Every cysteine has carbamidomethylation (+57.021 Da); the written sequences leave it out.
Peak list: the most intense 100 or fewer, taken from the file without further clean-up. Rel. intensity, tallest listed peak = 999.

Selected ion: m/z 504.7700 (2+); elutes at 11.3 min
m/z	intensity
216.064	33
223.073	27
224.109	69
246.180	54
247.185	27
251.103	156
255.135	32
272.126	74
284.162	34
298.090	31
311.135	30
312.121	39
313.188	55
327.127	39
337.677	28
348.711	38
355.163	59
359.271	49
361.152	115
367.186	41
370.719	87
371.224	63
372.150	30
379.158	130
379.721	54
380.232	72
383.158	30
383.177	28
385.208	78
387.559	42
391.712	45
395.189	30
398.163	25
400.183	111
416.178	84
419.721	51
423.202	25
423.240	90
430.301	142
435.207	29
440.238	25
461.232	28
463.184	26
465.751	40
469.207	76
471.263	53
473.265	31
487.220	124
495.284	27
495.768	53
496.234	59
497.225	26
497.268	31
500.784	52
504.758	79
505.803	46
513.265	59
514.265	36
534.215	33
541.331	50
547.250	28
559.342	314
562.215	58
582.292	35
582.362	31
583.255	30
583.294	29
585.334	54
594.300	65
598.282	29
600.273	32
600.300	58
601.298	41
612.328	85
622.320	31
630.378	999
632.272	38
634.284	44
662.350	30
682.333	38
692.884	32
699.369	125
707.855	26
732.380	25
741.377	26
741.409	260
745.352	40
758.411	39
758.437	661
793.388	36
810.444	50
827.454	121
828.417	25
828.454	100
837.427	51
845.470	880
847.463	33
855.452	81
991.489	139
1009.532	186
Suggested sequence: YSQAEALVK (confidence 99%)
Modified residues: none
Chemical formula: C45H73N11O15
Calculated mass: 1007.5288 Da
Matched intensity: 57%
Bond coverage: 6 of 8
Observed mass: 1007.525 Da
Residues the ladder does not order: A6-L7, V8-K9
Labelled peaks:
246.180: y2+
430.301: y4+
559.342: y5+
630.378: y6+
758.437: y7+
379.721: y7++
845.470: y8+
423.240: y8++
251.103: b2+
379.158: b3+
541.331: y5-H2O+
741.409: y7-NH3+
370.719: y7-H2O++
827.454: y8-H2O+
361.152: b3-H2O+
562.215: b5-NH3+
745.352: b7-H2O+
495.768: p-H2O++
385.208: internal-AEAL
400.183: internal-QAEA
416.178: internal-SQAE
371.224: y7-H2O++ 13C
828.454: y8-H2O+ 13C

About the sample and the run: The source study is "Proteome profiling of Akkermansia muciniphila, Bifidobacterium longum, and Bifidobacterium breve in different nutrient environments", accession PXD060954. The sample under study is from Akkermansia muciniphila ATCC BAA-835. Sample details: strain: ATCC BAA-835; treatment: monoculture; medium: BHI base medium; material: cell pellet; time: 24 h. Peptides were generated by digestion with trypsin. For these measurements the instrument was timsTOF Pro.